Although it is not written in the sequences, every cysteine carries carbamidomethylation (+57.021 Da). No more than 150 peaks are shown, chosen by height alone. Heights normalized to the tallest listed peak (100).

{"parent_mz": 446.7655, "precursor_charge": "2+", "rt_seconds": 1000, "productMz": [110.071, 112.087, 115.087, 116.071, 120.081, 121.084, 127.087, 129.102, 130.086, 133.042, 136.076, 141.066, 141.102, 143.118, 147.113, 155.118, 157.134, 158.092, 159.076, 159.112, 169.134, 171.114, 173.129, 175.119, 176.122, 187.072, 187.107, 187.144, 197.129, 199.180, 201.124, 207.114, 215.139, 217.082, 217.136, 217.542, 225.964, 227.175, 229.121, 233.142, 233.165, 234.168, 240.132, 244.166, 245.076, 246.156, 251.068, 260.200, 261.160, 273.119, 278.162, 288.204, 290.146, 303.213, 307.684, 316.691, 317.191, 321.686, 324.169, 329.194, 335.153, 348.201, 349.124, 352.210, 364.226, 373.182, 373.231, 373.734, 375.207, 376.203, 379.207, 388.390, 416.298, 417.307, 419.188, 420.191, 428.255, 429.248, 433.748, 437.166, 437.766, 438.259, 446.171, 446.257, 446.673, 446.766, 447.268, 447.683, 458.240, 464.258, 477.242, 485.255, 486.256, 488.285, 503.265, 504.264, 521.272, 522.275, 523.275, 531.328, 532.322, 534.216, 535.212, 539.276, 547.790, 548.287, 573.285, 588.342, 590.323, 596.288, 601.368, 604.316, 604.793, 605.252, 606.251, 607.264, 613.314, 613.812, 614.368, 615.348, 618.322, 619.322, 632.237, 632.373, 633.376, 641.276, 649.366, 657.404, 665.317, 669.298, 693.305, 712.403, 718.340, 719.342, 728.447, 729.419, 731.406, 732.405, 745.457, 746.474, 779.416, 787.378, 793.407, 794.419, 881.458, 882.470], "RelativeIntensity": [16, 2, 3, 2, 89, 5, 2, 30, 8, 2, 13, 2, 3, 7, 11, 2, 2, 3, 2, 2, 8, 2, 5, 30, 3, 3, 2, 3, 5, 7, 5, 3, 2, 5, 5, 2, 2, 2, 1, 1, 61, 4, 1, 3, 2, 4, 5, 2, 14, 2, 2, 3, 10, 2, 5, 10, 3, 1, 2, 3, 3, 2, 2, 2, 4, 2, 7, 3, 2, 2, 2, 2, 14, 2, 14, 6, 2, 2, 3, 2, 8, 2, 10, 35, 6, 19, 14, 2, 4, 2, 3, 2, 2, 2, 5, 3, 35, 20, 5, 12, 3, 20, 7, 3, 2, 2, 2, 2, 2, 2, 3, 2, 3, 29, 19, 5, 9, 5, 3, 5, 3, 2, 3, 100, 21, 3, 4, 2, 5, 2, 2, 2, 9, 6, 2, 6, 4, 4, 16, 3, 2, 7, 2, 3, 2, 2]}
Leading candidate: FLTDLKR
Match probability: 0.99
Calculated mass: 891.5178 Da
Error: -1.5 ppm
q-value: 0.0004
Measured neutral mass: 891.516 Da
Order taken from the database: none
Annotation: imm(R-NH3) (112.09); imm(F) (120.08); imm(F) iso1 (121.08); y1-NH3 (158.09); y1 (175.12); y1 iso1 (176.12); internal LT-CO (187.14); internal LT-H2O (197.13); internal DL-CO (201.12); internal LT (215.14); internal TD (217.08); internal DL (229.12); a2 (233.17); a2 iso1 (234.17); b2 (261.16); y2 (303.21); y5-H2O++ (307.68); y5++ (316.69); y5++ iso1 (317.19); y6-H2O++ (364.23); y6++ (373.23); y6++ iso1 (373.73); y3 (416.30); precursor-H2O++ (437.77); precursor-NH3++ (438.26); precursor++ (446.77); precursor++ iso1 (447.27); b4 (477.24); y4 (531.33); b5 (590.32); y5-H2O (614.37); y5-NH3 (615.35); y5 (632.37); y5 iso1 (633.38); y6 (745.46)

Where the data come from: Biological source: Scophthalmus maximus. The sample: material: liver lipid droplets; time: 48 hours post-injection; treatment: PBS injection (control). Proteins were proteolysed with trypsin. Instrument and fragmentation method: Q Exactive HF, HCD.